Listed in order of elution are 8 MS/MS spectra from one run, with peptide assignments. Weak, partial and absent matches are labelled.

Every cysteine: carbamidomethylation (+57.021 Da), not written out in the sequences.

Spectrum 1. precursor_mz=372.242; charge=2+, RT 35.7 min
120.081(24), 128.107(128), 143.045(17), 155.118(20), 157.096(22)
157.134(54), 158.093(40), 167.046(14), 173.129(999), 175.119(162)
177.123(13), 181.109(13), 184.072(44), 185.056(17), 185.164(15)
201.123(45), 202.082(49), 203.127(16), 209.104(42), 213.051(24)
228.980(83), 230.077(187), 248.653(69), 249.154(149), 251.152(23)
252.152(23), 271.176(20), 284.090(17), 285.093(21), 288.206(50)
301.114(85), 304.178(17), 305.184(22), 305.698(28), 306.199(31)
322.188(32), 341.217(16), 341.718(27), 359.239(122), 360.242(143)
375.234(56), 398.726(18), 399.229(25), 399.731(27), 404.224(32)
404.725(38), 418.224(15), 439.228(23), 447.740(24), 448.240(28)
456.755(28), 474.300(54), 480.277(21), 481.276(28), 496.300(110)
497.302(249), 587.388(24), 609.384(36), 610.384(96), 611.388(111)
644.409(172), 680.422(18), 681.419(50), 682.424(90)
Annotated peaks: b2 (157.10), y1-NH3 (158.09), y1 (175.12), y2-NH3 (271.18), y2 (288.21), y3 (375.23), y4 (474.30), y5 (587.39), y6 (644.41)
Proposed peptide: VGLVSLR
Confidence: high
Theoretical neutral mass: 742.4701 Da
Cleavages seen: 6 of 6

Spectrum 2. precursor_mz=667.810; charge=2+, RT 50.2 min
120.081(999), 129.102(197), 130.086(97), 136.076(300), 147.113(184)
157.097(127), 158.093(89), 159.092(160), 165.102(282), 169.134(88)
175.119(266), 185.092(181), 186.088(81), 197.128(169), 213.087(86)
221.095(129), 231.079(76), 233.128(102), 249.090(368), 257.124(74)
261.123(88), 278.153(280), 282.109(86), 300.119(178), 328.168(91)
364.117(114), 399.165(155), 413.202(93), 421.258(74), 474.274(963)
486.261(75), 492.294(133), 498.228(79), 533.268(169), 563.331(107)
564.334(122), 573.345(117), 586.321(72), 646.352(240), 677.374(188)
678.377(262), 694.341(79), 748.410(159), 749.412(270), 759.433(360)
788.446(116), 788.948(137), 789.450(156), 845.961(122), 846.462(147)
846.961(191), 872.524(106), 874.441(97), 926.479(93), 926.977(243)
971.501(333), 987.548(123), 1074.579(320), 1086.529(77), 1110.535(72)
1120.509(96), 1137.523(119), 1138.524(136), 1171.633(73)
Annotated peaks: y1-H2O (129.10), y1-NH3 (130.09), y1 (147.11), imm(W) (159.09), b2-CH4SO (185.09), a2 (221.10), b2-H2O (231.08), b2 (249.09), y2 (278.15), b3-CH4SO (300.12), int(PVM) (328.17), b3 (364.12), int(PDW) (399.17), y4 (474.27), y5 (573.35), y7 (874.44), y8 (971.50), y9 (1086.53)
Proposed peptide: M[Oxidation]TDPDWVPVMK
Confidence: very high
Theoretical neutral mass: 1333.6046 Da
Cleavages seen: 7 of 10

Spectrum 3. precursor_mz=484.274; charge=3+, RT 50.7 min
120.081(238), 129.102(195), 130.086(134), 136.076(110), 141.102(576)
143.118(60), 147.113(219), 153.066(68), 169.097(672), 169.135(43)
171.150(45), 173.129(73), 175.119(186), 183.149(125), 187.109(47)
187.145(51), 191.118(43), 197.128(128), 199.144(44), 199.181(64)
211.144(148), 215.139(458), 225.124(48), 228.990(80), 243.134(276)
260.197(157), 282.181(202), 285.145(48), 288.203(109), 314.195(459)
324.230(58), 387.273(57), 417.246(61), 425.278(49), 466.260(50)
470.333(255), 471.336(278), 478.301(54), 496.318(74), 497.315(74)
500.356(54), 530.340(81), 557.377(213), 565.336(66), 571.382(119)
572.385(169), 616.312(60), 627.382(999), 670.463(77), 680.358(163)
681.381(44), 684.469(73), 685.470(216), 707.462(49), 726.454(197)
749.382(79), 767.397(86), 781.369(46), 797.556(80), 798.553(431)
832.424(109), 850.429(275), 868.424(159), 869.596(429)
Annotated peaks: none made
Proposed peptide: unknown

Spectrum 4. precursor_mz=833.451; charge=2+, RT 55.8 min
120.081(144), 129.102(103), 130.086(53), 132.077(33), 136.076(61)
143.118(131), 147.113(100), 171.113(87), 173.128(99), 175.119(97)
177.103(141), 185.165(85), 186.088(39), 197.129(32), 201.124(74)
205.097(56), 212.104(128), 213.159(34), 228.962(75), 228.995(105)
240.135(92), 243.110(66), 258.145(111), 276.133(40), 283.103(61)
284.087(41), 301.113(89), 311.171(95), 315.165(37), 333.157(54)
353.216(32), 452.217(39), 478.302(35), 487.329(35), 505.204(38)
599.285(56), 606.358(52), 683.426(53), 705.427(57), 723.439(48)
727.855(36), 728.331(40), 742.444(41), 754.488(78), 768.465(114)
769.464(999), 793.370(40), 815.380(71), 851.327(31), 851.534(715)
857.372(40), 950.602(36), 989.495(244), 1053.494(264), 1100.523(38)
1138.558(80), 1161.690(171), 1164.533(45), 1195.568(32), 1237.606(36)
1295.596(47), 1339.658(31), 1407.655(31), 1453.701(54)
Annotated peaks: imm(F) (120.08), y1-H2O (129.10), y1-NH3 (130.09), y1 (147.11), a2 (177.10), b2 (205.10), int(QGD) (301.11), int(PNV) (311.17), b3 (333.16), int(PPGLL) (478.30), y4 (487.33), b5 (505.20), int(PPGLLQ) (606.36), y7 (754.49), b8 (815.38), y8 (851.53), y9 (950.60), y11 (1161.69)
Proposed peptide: GFQGDPNVPPGLLQVK
Confidence: very high
Theoretical neutral mass: 1664.8886 Da
Cleavages seen: 8 of 15

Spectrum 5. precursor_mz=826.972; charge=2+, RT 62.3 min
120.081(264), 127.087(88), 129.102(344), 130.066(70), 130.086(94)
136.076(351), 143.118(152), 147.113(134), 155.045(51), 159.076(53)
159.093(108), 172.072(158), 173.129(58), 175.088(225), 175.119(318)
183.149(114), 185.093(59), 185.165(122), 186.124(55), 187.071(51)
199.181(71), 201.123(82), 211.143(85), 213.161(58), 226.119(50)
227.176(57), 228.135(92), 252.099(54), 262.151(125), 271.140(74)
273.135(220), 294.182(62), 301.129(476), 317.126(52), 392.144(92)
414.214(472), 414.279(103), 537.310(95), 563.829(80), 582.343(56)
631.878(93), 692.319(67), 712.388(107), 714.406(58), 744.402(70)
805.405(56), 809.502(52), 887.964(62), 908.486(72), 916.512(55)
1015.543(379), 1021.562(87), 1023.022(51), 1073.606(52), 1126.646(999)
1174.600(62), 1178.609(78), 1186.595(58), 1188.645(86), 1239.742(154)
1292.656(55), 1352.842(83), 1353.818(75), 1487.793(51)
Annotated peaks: imm(W) (159.09), y1 (175.12), a2 (273.14), b2 (301.13), b3 (414.21), y9(2+) (563.83), y7 (916.51), y9 (1126.65), y10 (1239.74)
Proposed peptide: NWLIPLKEEILER
Confidence: high
Theoretical neutral mass: 1651.9297 Da
Cleavages seen: 5 of 12

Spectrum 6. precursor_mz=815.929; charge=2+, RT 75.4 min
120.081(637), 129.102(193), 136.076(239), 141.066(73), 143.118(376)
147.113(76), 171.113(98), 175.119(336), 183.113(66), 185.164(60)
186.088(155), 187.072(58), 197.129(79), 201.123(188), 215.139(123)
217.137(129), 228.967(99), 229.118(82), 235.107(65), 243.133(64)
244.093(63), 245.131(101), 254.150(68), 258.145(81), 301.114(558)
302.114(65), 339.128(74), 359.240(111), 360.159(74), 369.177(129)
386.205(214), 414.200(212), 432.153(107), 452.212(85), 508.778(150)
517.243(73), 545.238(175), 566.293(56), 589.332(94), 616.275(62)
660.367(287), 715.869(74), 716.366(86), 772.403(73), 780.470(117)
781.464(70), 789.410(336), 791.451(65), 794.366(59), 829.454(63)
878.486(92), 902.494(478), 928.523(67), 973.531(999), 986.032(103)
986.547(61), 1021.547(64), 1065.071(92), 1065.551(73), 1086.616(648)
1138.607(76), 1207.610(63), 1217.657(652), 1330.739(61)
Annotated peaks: y1 (175.12), b3 (186.09), int(AD) (187.07), int(DI-CO) (201.12), int(LE-CO) (215.14), int(IM-CO) (217.14), int(DI) (229.12), int(LE) (243.13), int(GAD) (244.09), int(IM) (245.13), b4 (301.11), y3 (359.24), int(DIM) (360.16), a5 (386.21), b5 (414.20), a6 (517.24), b6 (545.24), y5 (589.33), y6 (660.37), y7 (789.41), y8 (902.49), y9 (973.53), y10 (1086.62), y11 (1217.66), y12 (1330.74)
Proposed peptide: GGADIMIALEATEALR
Confidence: very high
Theoretical neutral mass: 1629.8396 Da
Cleavages seen: 11 of 15

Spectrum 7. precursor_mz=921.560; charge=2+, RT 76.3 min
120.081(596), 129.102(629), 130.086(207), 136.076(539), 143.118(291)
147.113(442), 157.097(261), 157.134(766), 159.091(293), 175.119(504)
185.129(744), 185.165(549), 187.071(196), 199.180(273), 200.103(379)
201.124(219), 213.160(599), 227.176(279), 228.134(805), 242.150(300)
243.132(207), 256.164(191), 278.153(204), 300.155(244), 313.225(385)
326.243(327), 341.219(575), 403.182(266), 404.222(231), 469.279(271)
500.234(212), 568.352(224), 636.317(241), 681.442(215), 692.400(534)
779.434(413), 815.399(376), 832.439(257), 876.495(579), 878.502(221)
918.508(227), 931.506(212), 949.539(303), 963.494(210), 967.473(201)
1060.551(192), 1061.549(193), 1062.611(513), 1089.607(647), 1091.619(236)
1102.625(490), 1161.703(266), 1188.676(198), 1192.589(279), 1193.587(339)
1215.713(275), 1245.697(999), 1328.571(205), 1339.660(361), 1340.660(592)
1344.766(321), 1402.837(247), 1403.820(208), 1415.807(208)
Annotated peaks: a2 (129.10), y1-NH3 (130.09), imm(Y) (136.08), y1 (147.11), b2 (157.10), b3 (228.13), int(IAG) (242.15), int(LVI) (326.24), int(GAVI) (341.22), b7 (568.35), b8 (681.44), y6 (692.40), y7 (779.43), y8 (878.50), y9 (949.54), y10 (1062.61), y11 (1161.70), y14 (1402.84)
Proposed peptide: VGAVIAGLVIAVSPALTYK
Confidence: high
Theoretical neutral mass: 1841.1026 Da
Cleavages seen: 11 of 18

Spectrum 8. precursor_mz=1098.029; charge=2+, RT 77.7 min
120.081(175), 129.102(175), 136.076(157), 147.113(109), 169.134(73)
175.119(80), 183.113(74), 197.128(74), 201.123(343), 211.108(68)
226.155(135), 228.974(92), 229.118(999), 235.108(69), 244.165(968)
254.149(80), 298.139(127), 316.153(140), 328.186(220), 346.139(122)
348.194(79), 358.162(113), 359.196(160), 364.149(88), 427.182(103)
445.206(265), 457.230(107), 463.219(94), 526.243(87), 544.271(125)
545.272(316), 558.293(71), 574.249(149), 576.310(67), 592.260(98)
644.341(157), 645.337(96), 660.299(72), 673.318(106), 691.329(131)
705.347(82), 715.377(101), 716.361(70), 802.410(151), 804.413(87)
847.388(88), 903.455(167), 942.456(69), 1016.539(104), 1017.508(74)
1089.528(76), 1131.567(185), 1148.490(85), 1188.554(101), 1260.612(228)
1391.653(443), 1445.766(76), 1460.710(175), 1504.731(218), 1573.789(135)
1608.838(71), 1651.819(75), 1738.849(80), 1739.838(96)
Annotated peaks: imm(F) (120.08), y1-H2O (129.10), y1 (147.11), a2 (201.12), b2-H2O (211.11), y2-H2O (226.16), b2 (229.12), int(SF) (235.11), y2 (244.17), int(VES-H2O) (298.14), int(VES) (316.15), b3 (328.19), int(ESF-H2O) (346.14), int(SFI) (348.19), int(EVE) (358.16), y3 (359.20), int(ESF) (364.15), b4 (457.23), int(VESF) (463.22), y4 (545.27), y5 (644.34), b6-H2O (673.32), b6 (691.33), y6 (715.38), y7 (802.41), b7 (804.41), y8 (903.46), y9 (1016.54), p-NH3(2+) (1089.53), y10 (1131.57), y11 (1260.61), y12 (1391.65), y13 (1504.73), y14 (1651.82), y15 (1738.85), y15 M+1 (1739.84)
Proposed peptide: VEVESFIMEDLTSAVWDPK
Confidence: very high
Theoretical neutral mass: 2194.0504 Da
Cleavages seen: 17 of 18

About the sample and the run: Protease: trypsin. For these measurements the instrument was Orbitrap Exploris 480 and fragmentation was done by HCD.